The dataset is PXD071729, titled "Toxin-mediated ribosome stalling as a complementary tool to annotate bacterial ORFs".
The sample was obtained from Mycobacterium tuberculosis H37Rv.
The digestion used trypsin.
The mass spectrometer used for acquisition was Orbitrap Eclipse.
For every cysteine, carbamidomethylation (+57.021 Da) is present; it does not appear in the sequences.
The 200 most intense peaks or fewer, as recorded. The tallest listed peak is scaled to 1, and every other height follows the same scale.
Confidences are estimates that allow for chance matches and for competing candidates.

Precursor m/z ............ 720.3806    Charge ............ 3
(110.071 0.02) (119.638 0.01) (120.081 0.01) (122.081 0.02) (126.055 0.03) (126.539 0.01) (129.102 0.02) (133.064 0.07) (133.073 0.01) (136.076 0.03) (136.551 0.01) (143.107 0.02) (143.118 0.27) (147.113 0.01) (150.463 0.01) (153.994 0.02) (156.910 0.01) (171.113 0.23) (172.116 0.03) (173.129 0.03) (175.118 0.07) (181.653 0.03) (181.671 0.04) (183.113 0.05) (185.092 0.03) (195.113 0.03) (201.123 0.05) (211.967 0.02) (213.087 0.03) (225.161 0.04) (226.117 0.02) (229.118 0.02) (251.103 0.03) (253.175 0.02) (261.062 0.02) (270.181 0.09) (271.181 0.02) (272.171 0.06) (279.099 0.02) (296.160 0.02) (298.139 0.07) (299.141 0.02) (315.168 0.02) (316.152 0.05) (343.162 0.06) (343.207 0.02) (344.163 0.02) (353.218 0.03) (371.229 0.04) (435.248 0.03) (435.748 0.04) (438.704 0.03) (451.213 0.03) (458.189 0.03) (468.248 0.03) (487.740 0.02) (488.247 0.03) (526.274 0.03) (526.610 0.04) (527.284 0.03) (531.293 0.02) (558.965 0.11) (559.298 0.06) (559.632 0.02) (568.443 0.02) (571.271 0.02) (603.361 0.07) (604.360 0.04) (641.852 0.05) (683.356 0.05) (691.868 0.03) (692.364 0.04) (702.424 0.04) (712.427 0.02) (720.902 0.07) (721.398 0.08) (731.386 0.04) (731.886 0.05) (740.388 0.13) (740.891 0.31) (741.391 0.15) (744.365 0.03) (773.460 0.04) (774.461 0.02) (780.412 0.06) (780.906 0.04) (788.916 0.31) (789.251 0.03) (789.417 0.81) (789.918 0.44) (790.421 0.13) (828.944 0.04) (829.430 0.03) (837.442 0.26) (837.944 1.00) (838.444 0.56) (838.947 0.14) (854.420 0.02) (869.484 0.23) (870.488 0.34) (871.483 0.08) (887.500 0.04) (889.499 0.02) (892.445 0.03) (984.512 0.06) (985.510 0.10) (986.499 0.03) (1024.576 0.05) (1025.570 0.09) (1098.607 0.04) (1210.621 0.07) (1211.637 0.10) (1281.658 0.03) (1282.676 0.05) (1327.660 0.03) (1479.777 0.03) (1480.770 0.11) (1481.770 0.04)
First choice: AVVTDPPPTAGEHNAVFLARP
How sure: 99%
Mods: none | Chemical formula: C97H151N27O29 | Theoretical neutral mass: 2158.1171 Da | Mass error: +1.3 ppm | Explained intensity: 31% | Cleavages seen: 16 of 20 | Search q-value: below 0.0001 | From protein: Probable fatty acyl-CoA transferase Rv3272 (Rv3272, P96877) | Species: Mycobacterium tuberculosis | Observed mass: 2158.120 Da | Residues the ladder does not order: A1-V2, G11-E12, F17-L18, R20-P21
Labelled peaks: 110.071 = immonium H; 120.081 = immonium F; 143.118 = a2; 171.113 = b2; 172.116 = b2 isotope; 270.181 = b3; 272.171 = y2; 296.160 = PPT internal; 298.139 = VTD-H2O internal; 299.141 = VTD-H2O internal isotope; 316.152 = VTD internal; 343.207 = y3; 353.218 = b4-H2O; 371.229 = b4; 435.748 = y8-NH3++; 468.248 = b5-H2O; 603.361 = y5; 604.360 = y5 isotope; 683.356 = y13-NH3++; 691.868 = y13++; 692.364 = y13++ isotope; 702.424 = y6; 731.386 = y14-H2O++; 731.886 = y14-NH3++; 740.388 = y14++; 773.460 = y7; 774.461 = y7 isotope; 780.412 = y15-NH3++; 788.916 = y15++; 828.944 = y16-NH3++; 837.442 = y16++; 870.488 = y8-NH3; 887.500 = y8; 986.499 = y19-NH3++; 1024.576 = y9; 1210.621 = y11; 1281.658 = y12; 1479.777 = y14